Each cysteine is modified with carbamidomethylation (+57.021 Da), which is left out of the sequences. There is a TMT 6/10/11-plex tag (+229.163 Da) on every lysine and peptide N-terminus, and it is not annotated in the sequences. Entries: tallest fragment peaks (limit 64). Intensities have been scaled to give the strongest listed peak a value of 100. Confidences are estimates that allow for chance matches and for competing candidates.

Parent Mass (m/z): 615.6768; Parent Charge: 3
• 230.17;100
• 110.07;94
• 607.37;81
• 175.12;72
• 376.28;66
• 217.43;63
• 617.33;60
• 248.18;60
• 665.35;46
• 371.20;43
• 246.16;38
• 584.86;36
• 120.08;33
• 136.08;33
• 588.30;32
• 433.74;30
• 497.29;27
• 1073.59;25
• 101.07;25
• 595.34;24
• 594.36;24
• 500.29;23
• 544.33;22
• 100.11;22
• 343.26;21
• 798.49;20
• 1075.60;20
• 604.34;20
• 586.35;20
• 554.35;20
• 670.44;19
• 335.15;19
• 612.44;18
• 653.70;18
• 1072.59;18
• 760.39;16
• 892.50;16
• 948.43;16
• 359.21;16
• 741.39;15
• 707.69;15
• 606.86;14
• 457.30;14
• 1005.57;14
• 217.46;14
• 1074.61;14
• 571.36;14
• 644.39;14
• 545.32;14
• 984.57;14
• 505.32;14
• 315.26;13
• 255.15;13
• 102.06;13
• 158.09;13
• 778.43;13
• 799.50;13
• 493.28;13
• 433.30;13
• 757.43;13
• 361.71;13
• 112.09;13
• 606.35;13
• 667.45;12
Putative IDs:
1. M[Oxidation]LNHVLNICEK (confident)
Modifications: oxidation on M1; Elemental formula: C74[13C]8H139N19[15N]2O22S2; Mass error: +1.7 ppm; Backbone bonds with an ion: 7 of 10; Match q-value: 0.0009; Observed mass: 1844.009 Da; Stretches of unproven order: M1-N3, L6-N7
Peak labels: 102.06 (imm(E)), 110.07 (imm(H)), 230.17 (whole tag), 371.20 (b4++), 376.28 (y1), 505.32 (y2), 604.34 (b3), 665.35 (y3), 741.39 (b4), 778.43 (y4), 1005.57 (y6)

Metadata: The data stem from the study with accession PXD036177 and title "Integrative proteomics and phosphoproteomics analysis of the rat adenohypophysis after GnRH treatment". This one is from Rattus norvegicus. Sample conditions: material: adenohypophysis; multiplexed conditions: negative control and GnRH (gonadorelin) treated. The proteins were cleaved with trypsin. The fragmentation method was HCD, and the measurements were made on Q Exactive HF.